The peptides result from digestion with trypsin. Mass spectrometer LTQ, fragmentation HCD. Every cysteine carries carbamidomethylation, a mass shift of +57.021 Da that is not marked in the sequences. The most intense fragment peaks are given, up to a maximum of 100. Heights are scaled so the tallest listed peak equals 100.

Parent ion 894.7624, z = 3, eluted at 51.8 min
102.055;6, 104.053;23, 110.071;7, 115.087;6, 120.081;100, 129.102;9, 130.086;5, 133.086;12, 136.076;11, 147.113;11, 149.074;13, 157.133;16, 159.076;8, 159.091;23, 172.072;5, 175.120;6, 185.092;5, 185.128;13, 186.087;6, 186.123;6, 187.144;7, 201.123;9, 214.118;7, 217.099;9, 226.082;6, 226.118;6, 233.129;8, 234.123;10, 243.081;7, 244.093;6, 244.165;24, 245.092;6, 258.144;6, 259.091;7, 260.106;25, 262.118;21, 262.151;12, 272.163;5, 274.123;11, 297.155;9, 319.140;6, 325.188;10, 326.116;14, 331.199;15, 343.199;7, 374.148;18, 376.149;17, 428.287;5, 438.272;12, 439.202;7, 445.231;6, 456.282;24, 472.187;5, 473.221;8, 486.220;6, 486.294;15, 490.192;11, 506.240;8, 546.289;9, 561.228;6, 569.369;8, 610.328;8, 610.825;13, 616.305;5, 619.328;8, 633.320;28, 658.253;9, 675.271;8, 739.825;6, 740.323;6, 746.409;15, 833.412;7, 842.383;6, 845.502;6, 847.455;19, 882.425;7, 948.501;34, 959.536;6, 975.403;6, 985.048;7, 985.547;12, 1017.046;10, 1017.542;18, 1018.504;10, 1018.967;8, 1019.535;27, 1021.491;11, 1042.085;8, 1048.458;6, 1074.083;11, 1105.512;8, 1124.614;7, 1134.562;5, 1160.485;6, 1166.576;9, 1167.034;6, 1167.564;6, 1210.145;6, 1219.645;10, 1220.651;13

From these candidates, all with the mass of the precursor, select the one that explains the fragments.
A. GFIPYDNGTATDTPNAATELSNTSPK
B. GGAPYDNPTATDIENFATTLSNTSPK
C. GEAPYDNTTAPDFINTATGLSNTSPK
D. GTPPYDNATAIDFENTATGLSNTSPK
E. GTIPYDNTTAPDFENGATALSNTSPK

It's B: GGAPYDNPTATDIENFATTLSNTSPK. Number of matched b and y ions: 6 for A, 13 for B, 6 for C, 7 for D and 8 for E.

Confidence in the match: fairly high, 90%
Marked peaks:
102.055: imm(E)
120.081: imm(F)
129.102: y1-H2O
130.086: y1-NH3
136.076: imm(Y)
147.113: y1
186.087: b3
226.118: internal-GAP
244.165: y2
331.199: y3
376.149: internal-PYD
486.220: internal-PTATD
490.192: internal-PYDN
546.289: y5
561.228: b6
633.320: y6
658.253: b7-NH3
675.271: b7
746.409: y7
847.455: y8
948.501: y9
1019.535: y10
1160.485: b12